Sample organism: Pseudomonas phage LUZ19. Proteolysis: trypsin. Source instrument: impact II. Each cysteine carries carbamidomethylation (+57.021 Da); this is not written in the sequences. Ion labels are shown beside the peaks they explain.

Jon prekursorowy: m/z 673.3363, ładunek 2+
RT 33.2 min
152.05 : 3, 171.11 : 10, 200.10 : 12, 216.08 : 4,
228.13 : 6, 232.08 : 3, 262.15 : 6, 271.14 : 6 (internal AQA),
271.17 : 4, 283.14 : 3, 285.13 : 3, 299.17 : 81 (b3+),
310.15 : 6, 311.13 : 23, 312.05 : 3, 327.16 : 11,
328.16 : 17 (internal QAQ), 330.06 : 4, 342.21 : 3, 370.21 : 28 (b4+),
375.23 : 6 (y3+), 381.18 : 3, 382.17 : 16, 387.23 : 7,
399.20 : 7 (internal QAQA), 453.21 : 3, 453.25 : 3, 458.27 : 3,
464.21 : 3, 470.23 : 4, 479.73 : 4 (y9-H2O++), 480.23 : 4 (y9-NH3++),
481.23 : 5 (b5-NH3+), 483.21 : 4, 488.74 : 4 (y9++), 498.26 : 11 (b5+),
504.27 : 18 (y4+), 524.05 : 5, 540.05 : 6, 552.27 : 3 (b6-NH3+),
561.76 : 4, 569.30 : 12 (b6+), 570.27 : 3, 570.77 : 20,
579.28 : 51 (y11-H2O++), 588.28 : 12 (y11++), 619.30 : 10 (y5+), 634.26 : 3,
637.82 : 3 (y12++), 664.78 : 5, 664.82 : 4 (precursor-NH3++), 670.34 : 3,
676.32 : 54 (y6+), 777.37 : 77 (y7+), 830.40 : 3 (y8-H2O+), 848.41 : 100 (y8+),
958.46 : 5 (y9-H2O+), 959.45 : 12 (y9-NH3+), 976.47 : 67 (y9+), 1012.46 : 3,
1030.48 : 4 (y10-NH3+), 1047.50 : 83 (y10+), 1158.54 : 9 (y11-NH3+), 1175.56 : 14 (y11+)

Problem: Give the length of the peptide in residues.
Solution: 13 amino acid residues.

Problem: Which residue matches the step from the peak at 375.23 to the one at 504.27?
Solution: The separation is 129.04, consistent with glutamate (E) at residue mass 129.04.

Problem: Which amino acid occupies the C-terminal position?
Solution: R = arginine.

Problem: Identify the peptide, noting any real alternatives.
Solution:
1. AVQAQATGDELSR (very strong, 99%)

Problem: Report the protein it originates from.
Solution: Internal virion protein (gp36, A9J7C3), residues 200 to 212.

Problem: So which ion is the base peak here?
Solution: Peak at m/z 848.41, assigned y8+: the last 8 residues (ATGDELSR), charge 1+.

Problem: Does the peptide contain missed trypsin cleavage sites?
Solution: None.

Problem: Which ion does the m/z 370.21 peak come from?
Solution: Peak m/z 370.21 -> b4+: the first 4 residues (AVQA), charge 1+.